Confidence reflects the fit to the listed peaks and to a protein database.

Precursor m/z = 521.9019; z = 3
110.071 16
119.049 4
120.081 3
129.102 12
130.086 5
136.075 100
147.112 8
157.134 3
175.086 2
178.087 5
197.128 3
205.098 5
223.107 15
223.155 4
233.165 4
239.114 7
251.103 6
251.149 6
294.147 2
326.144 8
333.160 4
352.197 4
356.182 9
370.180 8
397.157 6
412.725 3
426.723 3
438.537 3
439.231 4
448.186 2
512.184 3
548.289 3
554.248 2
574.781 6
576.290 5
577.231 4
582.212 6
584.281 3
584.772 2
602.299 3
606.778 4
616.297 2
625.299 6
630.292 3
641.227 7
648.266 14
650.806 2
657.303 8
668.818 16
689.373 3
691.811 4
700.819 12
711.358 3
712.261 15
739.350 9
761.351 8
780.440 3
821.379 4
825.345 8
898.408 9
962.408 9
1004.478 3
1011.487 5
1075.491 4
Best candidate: YSTHLHLAEDCM(ox)K
Reliability: 0.99
Alternative assignments: nothing close
Mods: oxidation on M12 | Backbone bonds with an ion: 12 of 12 | Organism: Homo sapiens
Interpreted peaks: 110.071 is immonium H, 129.102 is y1-H2O, 130.086 is y1-NH3, 136.075 is immonium Y, 147.112 is y1, 223.107 is a2, 223.155 is HL-CO internal, 239.114 is TH internal, 251.103 is b2, 251.149 is HL internal, 294.147 is y2, 326.144 is STH internal, 333.160 is y3-CH4SO, 352.197 is THL internal, 370.180 is b6²⁺, 397.157 is y3, 426.723 is b7²⁺, 438.537 is y11³⁺, 439.231 is STHL internal, 448.186 is y4-CH4SO, 512.184 is y4, 574.781 is y10-CH4SO²⁺, 577.231 is y5-CH4SO, 584.281 is b10²⁺, 602.299 is b5, 606.778 is y10²⁺, 625.299 is y11-CH4SO²⁺, 641.227 is y5, 648.266 is y6-CH4SO, 657.303 is y11²⁺, 668.818 is y12-CH4SO²⁺, 691.811 is y12-H2O²⁺, 700.819 is y12²⁺, 711.358 is a6, 712.261 is y6, 739.350 is b6, 761.351 is y7-CH4SO, 825.345 is y7, 898.408 is y8-CH4SO, 962.408 is y8, 1011.487 is y9-CH4SO, 1075.491 is y9

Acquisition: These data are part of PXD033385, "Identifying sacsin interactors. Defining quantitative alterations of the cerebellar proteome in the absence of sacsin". The study's record names Homo sapiens and Mus musculus. Experimental condition: strain: C57BL/6; material: cerebellum; genotype: Sacs knockout; extract: whole tissue lysate (8 M urea); method: Orbitrap Exploris 480. Peptides were generated by digestion with trypsin. Tandem mass spectra were obtained by HCD.